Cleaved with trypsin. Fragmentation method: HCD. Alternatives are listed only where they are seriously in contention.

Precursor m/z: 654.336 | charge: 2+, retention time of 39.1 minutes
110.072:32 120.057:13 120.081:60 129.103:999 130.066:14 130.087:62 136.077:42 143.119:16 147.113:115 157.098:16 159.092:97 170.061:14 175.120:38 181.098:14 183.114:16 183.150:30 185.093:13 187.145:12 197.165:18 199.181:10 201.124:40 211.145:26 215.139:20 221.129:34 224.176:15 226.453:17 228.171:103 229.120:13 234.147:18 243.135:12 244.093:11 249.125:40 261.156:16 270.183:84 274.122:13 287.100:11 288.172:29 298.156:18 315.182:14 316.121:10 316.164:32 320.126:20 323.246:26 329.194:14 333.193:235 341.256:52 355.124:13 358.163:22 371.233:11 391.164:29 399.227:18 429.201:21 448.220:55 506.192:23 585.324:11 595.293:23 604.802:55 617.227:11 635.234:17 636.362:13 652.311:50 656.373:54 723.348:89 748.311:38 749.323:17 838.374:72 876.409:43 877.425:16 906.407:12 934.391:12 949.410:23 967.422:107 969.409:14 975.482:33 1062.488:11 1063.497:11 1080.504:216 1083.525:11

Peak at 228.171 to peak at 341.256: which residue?
The interval measures 113.085 and matches leucine or isoleucine (L/I), residue mass 113.084.

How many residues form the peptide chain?
It contains 11 residues.

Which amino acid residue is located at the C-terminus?
Lysine, written K.

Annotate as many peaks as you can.
120.081 = Imm-F | 129.103 = y1-H2O | 130.087 = y1-NH3 | 147.113 = y1 | 159.092 = Imm-W | 211.145 = b2-NH3 | 215.139 = LE-CO internal | 228.171 = b2 | 243.135 = LE internal | 244.093 = DAG internal | 315.182 = y2-H2O | 316.164 = y2-NH3 | 320.126 = GFD internal | 323.246 = b3-H2O | 333.193 = y2 | 341.256 = b3 | 358.163 = LED internal | 371.233 = KLE internal | 391.164 = DAGF internal | 429.201 = LEDA internal | 448.220 = y3 | 585.324 = b5 | 595.293 = y4 | 604.802 = y10++ | 652.311 = y5 | 723.348 = y6 | 838.374 = y7 | 949.410 = y8-H2O | 967.422 = y8 | 975.482 = b9 | 1062.488 = y9-H2O | 1063.497 = y9-H2O isotope | 1080.504 = y9

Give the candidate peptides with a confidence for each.
1. VKLEDAGFDWK (prob. 99%)

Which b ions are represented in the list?
b2, b3, b5 and b9.